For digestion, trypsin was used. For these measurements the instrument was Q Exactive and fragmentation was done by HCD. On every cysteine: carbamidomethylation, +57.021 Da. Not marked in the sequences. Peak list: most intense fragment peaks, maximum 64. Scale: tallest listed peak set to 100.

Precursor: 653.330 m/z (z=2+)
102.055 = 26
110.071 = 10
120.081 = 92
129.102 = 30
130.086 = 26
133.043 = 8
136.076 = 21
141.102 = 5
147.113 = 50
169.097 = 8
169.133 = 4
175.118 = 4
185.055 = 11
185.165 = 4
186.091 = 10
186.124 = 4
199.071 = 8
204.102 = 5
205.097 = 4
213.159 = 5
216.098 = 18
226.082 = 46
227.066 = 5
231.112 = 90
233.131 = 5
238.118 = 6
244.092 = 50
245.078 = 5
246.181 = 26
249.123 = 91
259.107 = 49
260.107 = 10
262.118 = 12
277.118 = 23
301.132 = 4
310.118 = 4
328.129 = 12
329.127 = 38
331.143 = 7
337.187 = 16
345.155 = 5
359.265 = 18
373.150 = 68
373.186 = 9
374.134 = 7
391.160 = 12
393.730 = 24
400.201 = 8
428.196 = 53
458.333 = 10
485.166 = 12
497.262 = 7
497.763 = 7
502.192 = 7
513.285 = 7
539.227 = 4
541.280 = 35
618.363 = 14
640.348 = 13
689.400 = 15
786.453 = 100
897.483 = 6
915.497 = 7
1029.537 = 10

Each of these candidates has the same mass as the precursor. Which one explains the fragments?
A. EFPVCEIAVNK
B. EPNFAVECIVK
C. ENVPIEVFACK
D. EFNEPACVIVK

D, that is, EFNEPACVIVK. For the b and y ions, the match counts are 3 for A, 3 for B, 2 for C and 12 for D.

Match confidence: very high, 99%
Interpreted peaks:
102.055: a(1)
120.081: immonium F
129.102: y(1)-H2O
130.086: y(1)-NH3
133.043: immonium C(cam)
141.102: internal-PA-CO
147.113: y(1)
169.097: internal-PA
185.165: internal-VI-CO
213.159: internal-VI
216.098: internal-NE-CO
226.082: internal-NE-H2O
244.092: internal-NE
246.181: y(2)
249.123: a(2)
259.107: b(2)-H2O
260.107: internal-CV
262.118: internal-FN
277.118: b(2)
329.127: internal-PAC
331.143: internal-ACV
359.265: y(3)
373.150: b(3)-H2O
374.134: b(3)-NH3
391.160: b(3)
393.730: y(7)²⁺
428.196: internal-PACV
458.333: y(4)
502.192: b(4)-H2O
541.280: internal-PACVI
618.363: y(5)
640.348: internal-PACVIV
689.400: y(6)
786.453: y(7)
897.483: y(8)-H2O
915.497: y(8)
1029.537: y(9)